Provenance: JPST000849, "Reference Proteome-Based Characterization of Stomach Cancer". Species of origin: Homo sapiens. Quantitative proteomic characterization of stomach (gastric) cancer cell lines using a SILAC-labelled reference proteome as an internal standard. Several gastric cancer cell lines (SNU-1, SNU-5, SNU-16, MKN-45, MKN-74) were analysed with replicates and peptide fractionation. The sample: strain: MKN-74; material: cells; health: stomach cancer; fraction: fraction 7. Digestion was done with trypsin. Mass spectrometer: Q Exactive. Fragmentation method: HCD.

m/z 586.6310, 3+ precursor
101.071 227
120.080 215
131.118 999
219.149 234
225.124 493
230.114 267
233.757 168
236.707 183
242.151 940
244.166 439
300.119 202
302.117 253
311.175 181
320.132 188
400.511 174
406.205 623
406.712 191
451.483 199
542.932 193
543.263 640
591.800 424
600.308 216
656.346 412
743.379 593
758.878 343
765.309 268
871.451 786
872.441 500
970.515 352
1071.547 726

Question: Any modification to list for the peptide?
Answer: No modification to report.

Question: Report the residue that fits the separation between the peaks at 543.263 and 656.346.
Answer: Difference 113.083, in line with leucine or isoleucine (L/I) (residue mass 113.084).

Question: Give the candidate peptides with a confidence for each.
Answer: LQESTQTVQSLHGSSR [0.99]

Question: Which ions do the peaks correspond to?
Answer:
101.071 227 imm(Q)
120.080 215 none
131.118 999 none
219.149 234 none
225.124 493 b2-17
230.114 267 TQ internal
233.757 168 none
236.707 183 none
242.151 940 b2
244.166 439 none
300.119 202 none
302.117 253 none
311.175 181 none
320.132 188 none
400.511 174 none
406.205 623 y4
406.712 191 none
451.483 199 none
542.932 193 none
543.263 640 y5
591.800 424 y11-17^2
600.308 216 y11^2
656.346 412 y6
743.379 593 y7
758.878 343 y14^2
765.309 268 none
871.451 786 y8
872.441 500 none
970.515 352 y9
1071.547 726 y10

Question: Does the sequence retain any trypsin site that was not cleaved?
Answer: None were missed.

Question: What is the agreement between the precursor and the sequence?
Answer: The calculated m/z is 586.6307, so the error is +0.4 ppm.